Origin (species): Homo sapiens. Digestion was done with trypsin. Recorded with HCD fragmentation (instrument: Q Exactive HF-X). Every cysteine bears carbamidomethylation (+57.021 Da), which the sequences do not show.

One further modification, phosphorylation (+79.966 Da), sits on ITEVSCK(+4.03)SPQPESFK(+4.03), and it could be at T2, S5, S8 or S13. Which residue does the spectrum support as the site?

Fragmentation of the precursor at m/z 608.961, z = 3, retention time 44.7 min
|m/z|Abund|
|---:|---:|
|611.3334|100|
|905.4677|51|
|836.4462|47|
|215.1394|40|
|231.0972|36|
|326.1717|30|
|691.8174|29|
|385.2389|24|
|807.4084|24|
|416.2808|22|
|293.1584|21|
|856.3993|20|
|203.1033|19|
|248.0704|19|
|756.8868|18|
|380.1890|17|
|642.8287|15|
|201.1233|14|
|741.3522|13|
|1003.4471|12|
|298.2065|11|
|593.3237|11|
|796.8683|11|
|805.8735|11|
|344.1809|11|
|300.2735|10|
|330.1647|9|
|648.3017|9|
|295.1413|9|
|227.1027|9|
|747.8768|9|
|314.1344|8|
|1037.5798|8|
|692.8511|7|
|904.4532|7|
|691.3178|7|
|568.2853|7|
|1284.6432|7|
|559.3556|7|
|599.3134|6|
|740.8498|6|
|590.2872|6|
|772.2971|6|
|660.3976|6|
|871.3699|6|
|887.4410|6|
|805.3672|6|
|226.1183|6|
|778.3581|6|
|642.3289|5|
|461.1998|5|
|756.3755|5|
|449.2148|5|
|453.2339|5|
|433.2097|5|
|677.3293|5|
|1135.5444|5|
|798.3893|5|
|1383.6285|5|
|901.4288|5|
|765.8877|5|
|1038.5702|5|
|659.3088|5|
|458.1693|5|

Site: S8. Peptide: ITEVSCK(+4.03)S(+79.97)PQPESFK(+4.03). S8 fits y9++ at 568.2853, y10++ at 648.3017 and y8+ at 1003.4471; the alternative, S5, fails to. Take y3+ at 385.2389, y5+ at 611.3334 and y7+ at 836.4462: this evidence fits S8 and not S13. Looking at b2+ at 215.1394, y11++ at 691.8174 and y12++ at 741.3522, the match is with S8, not with T2.

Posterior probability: 99%
Matched peaks: 611.33 = y5+; 905.47 = y8-H3PO4+; 836.45 = y7+; 215.14 = b2+; 231.10 = internal TE; 326.17 = b3-H2O+; 691.82 = y11++; 385.24 = y3+; 807.41 = y14-H3PO4++; 293.16 = internal CK(+4.03); 856.40 = y14++; 203.10 = internal TE-CO; 248.07 = internal SC; 756.89 = y13-H3PO4++; 380.19 = internal SCK(+4.03); 642.83 = y11-H3PO4++; 741.35 = y12++; 1003.45 = y8+; 298.21 = y2+; 593.32 = y5-H2O+; 796.87 = y13-H2O++; 805.87 = y13++; 344.18 = b3+; 330.16 = internal TEV; 648.30 = y10++; 227.10 = internal PE; 314.13 = internal PES; 1037.58 = y9-H3PO4+; 568.29 = y9++; 1284.64 = y11-H3PO4+; 599.31 = y10-H3PO4++; 226.12 = internal PQ; 453.23 = y8-H3PO4++